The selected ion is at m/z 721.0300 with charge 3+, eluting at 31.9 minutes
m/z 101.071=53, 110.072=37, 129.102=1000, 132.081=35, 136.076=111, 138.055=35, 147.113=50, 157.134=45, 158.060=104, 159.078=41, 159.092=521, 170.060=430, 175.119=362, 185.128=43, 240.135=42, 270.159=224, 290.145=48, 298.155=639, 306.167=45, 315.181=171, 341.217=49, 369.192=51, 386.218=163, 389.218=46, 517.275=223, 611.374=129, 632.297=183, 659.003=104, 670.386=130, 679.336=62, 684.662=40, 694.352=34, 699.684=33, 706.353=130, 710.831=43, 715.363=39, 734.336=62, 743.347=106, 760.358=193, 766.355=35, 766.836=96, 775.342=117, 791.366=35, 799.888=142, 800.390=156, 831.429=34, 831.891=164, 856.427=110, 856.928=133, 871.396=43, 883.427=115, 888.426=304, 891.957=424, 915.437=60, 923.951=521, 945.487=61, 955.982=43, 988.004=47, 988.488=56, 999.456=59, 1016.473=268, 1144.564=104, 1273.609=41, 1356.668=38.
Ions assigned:
m/z 175.119: y1 +R
m/z 290.145: y2 +D
m/z 389.218: y3 +V
m/z 517.275: y4 +Q
m/z 632.297: y5 +D
m/z 760.358: y6 +Q
m/z 888.426: y7 +Q
m/z 1016.473: y8 +Q
m/z 1144.564: y9 +K
m/z 1273.609: y10 +E
m/z 710.831: y11²⁺ +M(ox)
m/z 775.342: y12²⁺ +E
m/z 831.891: y13²⁺ +I
m/z 923.951: y15²⁺ +AL
m/z 988.004: y16²⁺ +K
m/z 659.003: y16³⁺
m/z 315.181: b2 +WK
m/z 386.218: b3 +A
m/z 871.396: y7-NH3
m/z 999.456: y8-NH3
m/z 743.347: y12-CH4SO²⁺
m/z 766.355: y12-H2O²⁺
m/z 766.836: y12-NH3²⁺
m/z 799.888: y13-CH4SO²⁺
m/z 891.957: y15-CH4SO²⁺
m/z 915.437: y15-NH3²⁺
m/z 298.155: b2-NH3
m/z 369.192: b3-NH3
m/z 715.363: precursor-NH3³⁺
m/z 157.134: internal AL-CO
m/z 185.128: internal AL
m/z 101.071: Imm-Q
m/z 159.092: Imm-W
m/z 800.390: y13-CH4SO²⁺ iso1
Best match: WKALIEM(ox)EKQQQDQVDR - confident
Formula: C92H149N27O31S; Share of listed intensity explained: 62%; Cleavages seen: 16 of 16; From protein: Non-POU domain-containing octamer-binding protein (NONO, Q15233); Protein positions: 271-287; Neutral mass: 2160.068 Da; Order not shown by the fragments: none

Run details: The sample material stems from Homo sapiens. The sample: material: peripheral blood mononuclear cells; treatment: inflammatory stimulation plus dexamethasone; extract: nuclear proteins; method: Q Exactive LC-MS/MS. Protease: trypsin. The spectra were recorded with HCD fragmentation.